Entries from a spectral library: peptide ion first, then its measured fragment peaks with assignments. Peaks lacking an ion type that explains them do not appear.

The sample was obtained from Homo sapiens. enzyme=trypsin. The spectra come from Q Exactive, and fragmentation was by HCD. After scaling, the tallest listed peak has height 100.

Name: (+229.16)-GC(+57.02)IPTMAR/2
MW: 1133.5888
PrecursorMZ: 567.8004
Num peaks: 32
133.0432 4 Imm-C(cam)
158.0927 24 y1-NH3
171.1129 5 PT-CO internal
175.0901 4 MA-CO internal
175.1192 84 y1
181.0973 13 PT-H2O internal
199.1082 11 PT internal
203.0855 4 MA internal
229.1297 18 y2-NH3
230.1705 100 intact tag
246.1557 4 y2
287.1918 19 b1
312.1382 11 PTM-H2O internal
330.1485 10 PTM internal
360.1697 15 y3-NH3
377.1966 5 y3
401.1860 11 PTMA internal
419.2276 29 a2
447.2233 73 b2
532.3129 48 a3
558.2671 23 y5-NH3
558.7995 10 parent-H2O²⁺
560.3071 95 b3
575.2972 39 y5
688.3806 4 y6
730.4119 8 a5
740.3997 20 b5-H2O
758.4070 46 b5
848.4127 9 y7
861.4546 10 a6
889.4481 9 b6
960.4766 11 b7
Confidence: 99%

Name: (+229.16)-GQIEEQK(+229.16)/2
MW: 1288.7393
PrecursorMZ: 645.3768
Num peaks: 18
230.1701 100 intact tag
287.1916 21 b1
376.2755 36 y1
387.2552 17 a2
415.2497 49 b2
500.3392 17 a3
504.3341 30 y2
528.3338 20 b3
615.3678 3 y3-H2O
629.3770 5 a4
633.3759 23 y3
636.8665 11 parent-NH3²⁺
657.3753 36 b4
758.4260 4 a5
762.4166 25 y4
786.4173 25 b5
875.5027 6 y5
914.4752 11 b6
Confidence: 99%

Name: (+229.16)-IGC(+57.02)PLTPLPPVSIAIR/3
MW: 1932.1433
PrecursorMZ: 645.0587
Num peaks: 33
169.1338 10 PV-CO internal
175.1192 18 y1
183.1495 19 PL-CO internal
197.1288 6 PV internal
211.1446 7 PL internal
215.1395 4 LT internal
230.1705 45 intact tag
284.1606 7 PVS internal
294.1816 15 PPV internal
312.1923 7 PLT internal
315.2601 11 a1
343.2545 15 b1
378.2430 9 y7²⁺
381.2137 6 PPVS internal
400.2761 13 b2
426.7689 33 y8²⁺
532.3124 23 a3
559.3569 17 y5
560.3074 100 b3
565.3336 6 PPVSIA internal
657.3583 6 b4
658.4257 10 y6
678.4215 5 y13-H2O²⁺
742.4507 16 a5
755.4781 37 y7
770.4434 19 b5
835.5057 8 y8-NH3
843.4971 7 a6
852.5316 65 y8
853.4749 7 b6-H2O
871.4904 15 b6
1062.6685 42 y10
1163.7134 5 y11
Confidence: 90%

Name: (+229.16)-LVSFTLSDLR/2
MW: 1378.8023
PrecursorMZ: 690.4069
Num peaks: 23
120.0811 12 Imm-F
158.0925 7 y1-NH3
175.1191 32 y1
201.1236 5 LS internal
215.1393 5 TL internal
230.1703 69 intact tag
271.1766 11 y2-NH3
288.2030 100 y2
315.2596 20 a1
343.2544 33 b1
414.3269 5 a2
442.3234 15 b2
529.3548 13 b3
648.4289 5 a4
658.4119 4 b4-H2O
676.4240 10 b4
759.4611 7 b5-H2O
777.4721 16 b5
890.5575 3 b6
938.4922 8 y8
1037.5610 9 y9
1074.6053 3 b8-H2O
1092.6128 22 b8
Confidence: 99%